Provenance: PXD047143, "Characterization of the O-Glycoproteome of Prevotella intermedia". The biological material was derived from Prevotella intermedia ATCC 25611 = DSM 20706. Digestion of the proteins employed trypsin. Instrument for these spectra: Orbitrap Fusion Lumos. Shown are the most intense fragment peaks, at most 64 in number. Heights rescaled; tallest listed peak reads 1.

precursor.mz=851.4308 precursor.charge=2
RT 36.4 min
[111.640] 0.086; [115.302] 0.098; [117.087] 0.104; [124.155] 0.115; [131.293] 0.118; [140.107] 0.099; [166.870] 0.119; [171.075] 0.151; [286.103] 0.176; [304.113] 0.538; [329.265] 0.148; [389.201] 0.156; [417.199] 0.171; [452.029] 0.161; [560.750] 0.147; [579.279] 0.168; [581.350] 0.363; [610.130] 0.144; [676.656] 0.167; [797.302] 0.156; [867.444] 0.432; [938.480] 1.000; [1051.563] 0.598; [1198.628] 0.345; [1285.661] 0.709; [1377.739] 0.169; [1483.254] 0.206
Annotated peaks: {"y5": 581.350, "y8 +NGD": 867.444, "y9 +A": 938.480, "y10 +I": 1051.563, "y11 +F": 1198.628, "y12 +S": 1285.661, "b3 +STD": 304.113, "b4 +I": 417.199, "b2-18": 171.075, "b3-18": 286.103, "a4": 389.201}
Best hit: STDISFIANGDHAVVR
Match confidence: probable
Mods: none
Calculated monoisotopic mass: 1700.8482 Da
Error: -0.7 ppm
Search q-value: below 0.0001
Order not fixed by the main ion series: S1-D3, N9-D11, H12-R16